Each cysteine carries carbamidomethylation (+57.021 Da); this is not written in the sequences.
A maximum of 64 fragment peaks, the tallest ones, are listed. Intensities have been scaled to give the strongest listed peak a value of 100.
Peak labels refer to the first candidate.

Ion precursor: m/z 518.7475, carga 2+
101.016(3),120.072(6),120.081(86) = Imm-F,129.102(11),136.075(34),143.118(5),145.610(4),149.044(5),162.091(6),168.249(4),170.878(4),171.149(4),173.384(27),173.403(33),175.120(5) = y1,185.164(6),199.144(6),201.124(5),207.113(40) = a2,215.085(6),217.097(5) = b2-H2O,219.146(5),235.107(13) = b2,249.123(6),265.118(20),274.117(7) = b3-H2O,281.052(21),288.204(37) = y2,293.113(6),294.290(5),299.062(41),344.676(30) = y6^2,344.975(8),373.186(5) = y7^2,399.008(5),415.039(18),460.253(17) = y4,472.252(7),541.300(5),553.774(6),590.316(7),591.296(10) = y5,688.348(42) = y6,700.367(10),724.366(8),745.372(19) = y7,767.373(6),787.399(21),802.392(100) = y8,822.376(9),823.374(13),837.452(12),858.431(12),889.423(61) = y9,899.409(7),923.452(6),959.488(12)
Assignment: FSGGPMGDLR
Reliability: firm
Precursor error: -0.3 ppm | Matched intensity: 52% | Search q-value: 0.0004 | From protein: Glutamine synthetase (glnA1, A0A0D8FVU3) | Protein positions: 78-87 | Organism: Ferrimicrobium acidiphilum | Observed mass: 1035.480 Da

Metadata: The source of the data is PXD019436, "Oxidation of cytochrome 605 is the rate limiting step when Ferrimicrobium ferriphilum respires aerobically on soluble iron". Species sampled: Ferrimicrobium acidiphilum DSM 19497. Experimental condition: run type: fraction series; strain: DSM 19497; material: cells; fraction: basic reverse phase fraction 08. Digestion of the proteins employed trypsin. Fragmentation was carried out by HCD, with Orbitrap Fusion as the instrument.